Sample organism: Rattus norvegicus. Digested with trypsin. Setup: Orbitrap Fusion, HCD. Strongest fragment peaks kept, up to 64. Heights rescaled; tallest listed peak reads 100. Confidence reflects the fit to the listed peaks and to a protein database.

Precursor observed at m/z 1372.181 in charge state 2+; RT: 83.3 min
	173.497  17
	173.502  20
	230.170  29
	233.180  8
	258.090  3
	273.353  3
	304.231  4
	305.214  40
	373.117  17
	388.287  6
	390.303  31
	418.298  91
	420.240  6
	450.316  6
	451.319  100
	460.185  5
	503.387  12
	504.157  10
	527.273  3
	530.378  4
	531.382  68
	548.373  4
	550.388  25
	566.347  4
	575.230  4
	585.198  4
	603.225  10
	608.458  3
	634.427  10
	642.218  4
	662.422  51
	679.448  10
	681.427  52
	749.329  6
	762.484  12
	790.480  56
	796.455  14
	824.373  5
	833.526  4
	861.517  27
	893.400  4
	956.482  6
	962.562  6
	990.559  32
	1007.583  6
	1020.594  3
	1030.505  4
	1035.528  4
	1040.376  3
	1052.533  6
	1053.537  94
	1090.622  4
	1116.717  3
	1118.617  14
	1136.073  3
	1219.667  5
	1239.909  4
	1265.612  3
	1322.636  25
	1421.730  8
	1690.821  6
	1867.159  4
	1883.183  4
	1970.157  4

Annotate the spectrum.
int. PC[+57.0215] 258.090
whole tag 305.214
int. DPC[+57.0215] 373.117
a1 390.303
b1 418.298
y1 451.319
int. MQAE 460.185
a2 503.387
int. PC[+57.0215]DM 504.157
b2 531.382
y2 550.388
int. PDPC[+57.0215]D 585.198
int. PC[+57.0215]DMV 603.225
a3 634.427
b3 662.422
y3 681.427
a4 762.484
b4 790.480
y4 796.455
a5 833.526
b5 861.517
y5 956.482
a6 962.562
b6 990.559
y6-H2O 1035.528
y6 1053.537
a7 1090.622
b7 1118.617
b8 1219.667
y8 1265.612
y9 1322.636
b10 1421.730
b13 1690.821

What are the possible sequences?
[+304.2071]-LLMQAEQTSDGPDPC[+57.0215]DMVK[+304.2071]
ID confidence: 99%